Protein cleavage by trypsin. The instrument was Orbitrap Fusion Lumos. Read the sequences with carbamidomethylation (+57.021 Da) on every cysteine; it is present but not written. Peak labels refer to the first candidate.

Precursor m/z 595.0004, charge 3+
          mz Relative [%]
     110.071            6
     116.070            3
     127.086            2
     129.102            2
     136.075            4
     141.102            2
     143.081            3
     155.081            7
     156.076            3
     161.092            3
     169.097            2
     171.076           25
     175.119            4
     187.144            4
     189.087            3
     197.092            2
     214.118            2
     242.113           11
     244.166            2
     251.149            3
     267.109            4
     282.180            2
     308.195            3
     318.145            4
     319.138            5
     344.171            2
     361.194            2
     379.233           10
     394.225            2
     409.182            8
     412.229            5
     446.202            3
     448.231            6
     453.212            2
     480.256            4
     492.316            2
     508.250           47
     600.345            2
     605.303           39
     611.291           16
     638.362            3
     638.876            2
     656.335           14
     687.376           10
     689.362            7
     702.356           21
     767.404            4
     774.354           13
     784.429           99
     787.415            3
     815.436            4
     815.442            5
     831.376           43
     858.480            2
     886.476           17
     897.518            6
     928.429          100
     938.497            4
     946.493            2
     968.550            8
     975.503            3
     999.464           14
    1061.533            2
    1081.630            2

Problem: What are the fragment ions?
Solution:
600.345,y5
687.376,y6 +S
784.429,y7 +P
897.518,y8 +I
968.550,y9 +A
1081.630,y10 +L
267.109,b2 +HE
409.182,b4 +AA
508.250,b5 +V
605.303,b6 +P
702.356,b7 +P
815.442,b8 +L
886.476,b9 +A
129.102,y1-H2O
767.404,y7-NH3
480.256,a5
858.480,a9
143.081,int. AA
282.180,int. PLA
308.195,int. PPL
379.233,int. PPLA
412.229,int. PSAR
492.316,int. PPLAI
110.071,immonium H

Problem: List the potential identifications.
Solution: HEAAVPPLAIPSARPEK [0.99]

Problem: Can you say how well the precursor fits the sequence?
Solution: The calculated m/z comes out at 595.0002, for an error of +0.3 ppm.

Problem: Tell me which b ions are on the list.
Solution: b2, b4, b5, b6, b7, b8 and b9.

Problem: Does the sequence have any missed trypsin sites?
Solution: No.

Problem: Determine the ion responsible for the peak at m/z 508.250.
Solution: Identity of m/z 508.250: b5 - the first 5 residues (HEAAV), charge 1+.